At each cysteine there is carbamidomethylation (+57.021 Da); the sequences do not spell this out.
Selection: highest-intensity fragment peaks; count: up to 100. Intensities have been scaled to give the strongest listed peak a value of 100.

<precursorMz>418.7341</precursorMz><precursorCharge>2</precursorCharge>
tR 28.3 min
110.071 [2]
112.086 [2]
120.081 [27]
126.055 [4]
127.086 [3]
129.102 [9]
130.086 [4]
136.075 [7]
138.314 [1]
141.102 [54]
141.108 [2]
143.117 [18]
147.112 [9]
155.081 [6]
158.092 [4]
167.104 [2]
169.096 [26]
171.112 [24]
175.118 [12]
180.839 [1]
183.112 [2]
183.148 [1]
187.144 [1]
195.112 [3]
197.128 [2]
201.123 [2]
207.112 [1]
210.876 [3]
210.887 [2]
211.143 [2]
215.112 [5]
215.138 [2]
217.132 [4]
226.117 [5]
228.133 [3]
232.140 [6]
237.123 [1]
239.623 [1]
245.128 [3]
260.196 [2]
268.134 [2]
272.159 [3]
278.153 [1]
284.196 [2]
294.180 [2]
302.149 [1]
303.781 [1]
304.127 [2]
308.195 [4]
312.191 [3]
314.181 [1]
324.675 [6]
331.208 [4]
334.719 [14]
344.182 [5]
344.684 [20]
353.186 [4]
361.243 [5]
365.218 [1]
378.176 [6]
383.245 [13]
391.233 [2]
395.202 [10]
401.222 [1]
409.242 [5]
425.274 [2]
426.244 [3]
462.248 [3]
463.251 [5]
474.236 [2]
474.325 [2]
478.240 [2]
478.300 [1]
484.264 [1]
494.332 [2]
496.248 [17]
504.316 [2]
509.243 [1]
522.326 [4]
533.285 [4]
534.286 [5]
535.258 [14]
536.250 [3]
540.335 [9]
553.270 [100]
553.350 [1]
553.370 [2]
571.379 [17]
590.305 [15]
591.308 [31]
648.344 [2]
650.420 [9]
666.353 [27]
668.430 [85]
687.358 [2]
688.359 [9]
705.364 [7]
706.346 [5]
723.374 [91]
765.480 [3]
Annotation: y5 = 553.270 | y7 = 723.374 | y6 = 666.353 | b2 = 171.112 | a2 = 143.117 | y4 = 496.248 | y5-H2O = 535.258 | y1 = 175.118 | y3 = 395.202 | y7-H2O = 705.364 | Imm-Y = 136.075 | y2 = 232.140 | y3-NH3 = 378.176 | y6-H2O++ = 324.675 | y2-NH3 = 215.112 | y7-NH3 = 706.346 | y1-NH3 = 158.092 | y7-H2O++ = 353.186 | LGT internal = 272.159 | GLG internal = 228.133 | y5-H2O++ = 268.134 | Imm-R-NH3 = 112.086 | y4-H2O = 478.240 | b3 = 284.196 | y6-H2O = 648.344 | y4-H2O++ = 239.623
Peptide candidates:
#1 LGLGTYGR, 99%
Molecular formula: C37H61N11O11 | Calculated monoisotopic mass: 835.4552 Da | Error: -1.9 ppm | Bonds covered: 7 of 7 | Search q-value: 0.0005 | Measured neutral mass: 835.454 Da | Residues the ladder does not order: none

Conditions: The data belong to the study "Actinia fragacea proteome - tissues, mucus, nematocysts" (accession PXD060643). Species: Actinia fragacea. Sample conditions: extract: SDT buffer protein extract, trypsin digest. Enzyme used for proteolysis: trypsin. Instrument: Q Exactive HF, HCD.